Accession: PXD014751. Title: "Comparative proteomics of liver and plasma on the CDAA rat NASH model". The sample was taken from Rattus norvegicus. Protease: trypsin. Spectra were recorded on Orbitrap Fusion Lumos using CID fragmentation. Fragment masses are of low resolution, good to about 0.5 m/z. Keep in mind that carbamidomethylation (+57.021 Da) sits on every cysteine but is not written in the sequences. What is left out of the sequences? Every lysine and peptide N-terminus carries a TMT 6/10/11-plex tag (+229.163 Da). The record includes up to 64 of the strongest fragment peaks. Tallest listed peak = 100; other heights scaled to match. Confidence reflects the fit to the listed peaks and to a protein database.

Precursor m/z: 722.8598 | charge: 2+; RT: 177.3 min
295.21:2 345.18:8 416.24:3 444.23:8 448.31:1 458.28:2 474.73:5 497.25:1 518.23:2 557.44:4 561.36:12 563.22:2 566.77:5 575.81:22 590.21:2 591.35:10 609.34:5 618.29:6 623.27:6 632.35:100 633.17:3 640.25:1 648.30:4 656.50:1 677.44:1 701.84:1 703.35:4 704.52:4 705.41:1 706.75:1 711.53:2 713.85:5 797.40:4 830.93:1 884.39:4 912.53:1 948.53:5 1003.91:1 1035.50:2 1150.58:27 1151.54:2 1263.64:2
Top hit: AFISGGGESDIY [0.99]
Modifications: only the fixed ones
Chemical formula: C62[13C]4H98N13[15N]O22
Theoretical neutral mass: 1443.7085 Da
Bonds covered: 7 of 11
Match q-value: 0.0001
Matched peaks: {"y2": 295.21, "y4": 497.25, "y8": 797.40, "y9": 884.39, "b2": 448.31, "b3": 561.36, "b4": 648.30, "b8": 948.53, "b9": 1035.50, "b10": 1150.58, "b11": 1263.64, "y5-NH3": 609.34, "precursor-H2O^2+": 713.85, "b10 iso1": 1151.54}